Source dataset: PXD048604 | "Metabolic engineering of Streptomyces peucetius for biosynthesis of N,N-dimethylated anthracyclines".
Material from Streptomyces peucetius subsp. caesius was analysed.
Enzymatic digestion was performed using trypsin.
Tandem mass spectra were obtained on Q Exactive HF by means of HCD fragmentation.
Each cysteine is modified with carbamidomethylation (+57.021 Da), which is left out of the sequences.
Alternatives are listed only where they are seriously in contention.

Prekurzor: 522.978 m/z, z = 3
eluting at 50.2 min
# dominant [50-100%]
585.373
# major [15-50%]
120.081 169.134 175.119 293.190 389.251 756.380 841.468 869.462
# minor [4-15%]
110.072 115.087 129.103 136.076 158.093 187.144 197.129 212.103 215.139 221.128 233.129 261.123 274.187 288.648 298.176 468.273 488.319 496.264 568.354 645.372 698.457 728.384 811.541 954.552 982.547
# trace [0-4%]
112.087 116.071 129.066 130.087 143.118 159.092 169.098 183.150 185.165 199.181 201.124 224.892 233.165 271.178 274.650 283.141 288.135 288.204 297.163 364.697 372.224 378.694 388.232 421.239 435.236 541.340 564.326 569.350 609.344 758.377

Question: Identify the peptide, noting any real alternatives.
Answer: GRPNAPYLIPVTLR
Match confidence: firm, 99%

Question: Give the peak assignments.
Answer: {"175.12": "y1", "288.20": "y2", "389.25": "y3", "488.32": "y4", "585.37": "y5", "293.19": "y5^2", "698.46": "y6", "811.54": "y7", "496.26": "b5", "297.16": "b6^2", "756.38": "b7", "378.69": "b7^2", "869.46": "b8", "435.24": "b8^2", "982.55": "b9", "158.09": "y1-17", "271.18": "y2-17", "372.22": "y3-17", "288.65": "b6-17^2", "728.38": "a7", "841.47": "a8", "954.55": "a9", "169.10": "internal AP", "169.13": "internal PV-28", "187.14": "internal TL-28", "197.13": "internal PV", "201.12": "internal VT", "212.10": "internal PN", "215.14": "internal TL", "233.13": "internal PY-28", "261.12": "internal PY", "283.14": "internal PNA", "298.18": "internal PVT", "112.09": "R-17 immonium", "136.08": "Y immonium"}

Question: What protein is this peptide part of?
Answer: TatD family hydrolase (OGH68_14575, A0ABY6I6F9), residues 259 to 272.